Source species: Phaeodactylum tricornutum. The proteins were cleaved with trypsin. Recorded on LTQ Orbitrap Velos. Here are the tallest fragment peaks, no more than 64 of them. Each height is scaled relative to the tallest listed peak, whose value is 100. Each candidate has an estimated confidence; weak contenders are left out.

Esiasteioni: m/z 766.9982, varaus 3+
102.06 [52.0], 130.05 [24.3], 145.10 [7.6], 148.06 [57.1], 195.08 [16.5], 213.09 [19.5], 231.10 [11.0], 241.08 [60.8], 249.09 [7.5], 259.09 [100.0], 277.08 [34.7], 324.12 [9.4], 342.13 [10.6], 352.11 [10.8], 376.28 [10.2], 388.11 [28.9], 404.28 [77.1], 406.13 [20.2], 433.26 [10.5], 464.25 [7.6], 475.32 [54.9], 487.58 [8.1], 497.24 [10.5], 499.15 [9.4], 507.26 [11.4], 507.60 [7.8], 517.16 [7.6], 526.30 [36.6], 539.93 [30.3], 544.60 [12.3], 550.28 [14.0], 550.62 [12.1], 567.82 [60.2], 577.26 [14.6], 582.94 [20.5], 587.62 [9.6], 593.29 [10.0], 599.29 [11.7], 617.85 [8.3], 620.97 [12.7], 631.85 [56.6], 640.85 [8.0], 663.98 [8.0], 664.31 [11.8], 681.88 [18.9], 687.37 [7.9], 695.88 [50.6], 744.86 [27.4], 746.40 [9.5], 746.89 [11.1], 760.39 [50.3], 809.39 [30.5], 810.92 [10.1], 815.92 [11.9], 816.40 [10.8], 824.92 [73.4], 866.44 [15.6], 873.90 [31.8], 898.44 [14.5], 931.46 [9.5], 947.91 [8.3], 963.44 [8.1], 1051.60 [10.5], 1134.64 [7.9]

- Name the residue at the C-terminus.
  Glutamate, i.e. E.

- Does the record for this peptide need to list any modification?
  Yes. Modification list: an iTRAQ 8-plex tag on the N-terminus, phosphorylation on T8 and oxidation on M13.

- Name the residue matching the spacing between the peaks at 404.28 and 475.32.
  The gap is 71.04, which matches alanine (A), residue mass 71.04.

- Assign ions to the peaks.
  102.06: immonium E
130.05: y1-H2O
148.06: y1
249.09: int. EM[+15.9949]-CO
259.09: y2-H2O
277.08: int. EM[+15.9949]
376.28: a1
388.11: int. EEM[+15.9949]-H2O
404.28: b1
406.13: int. EEM[+15.9949]
433.26: b5 2+
475.32: b2
526.30: b7 2+
567.82: b8-H3PO4 2+
631.85: b9-H3PO4 2+
695.88: b10-H3PO4 2+
744.86: b10 2+
760.39: b11-H3PO4 2+
809.39: b11 2+
824.92: b12-H3PO4 2+
873.90: b12 2+
898.44: b13-H3PO4 2+
1051.60: b7
1134.64: b8-H3PO4

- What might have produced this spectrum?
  {"[+304.2054]-VAPHRADT[+79.9663]QQEEM[+15.9949]EEE": "99%"}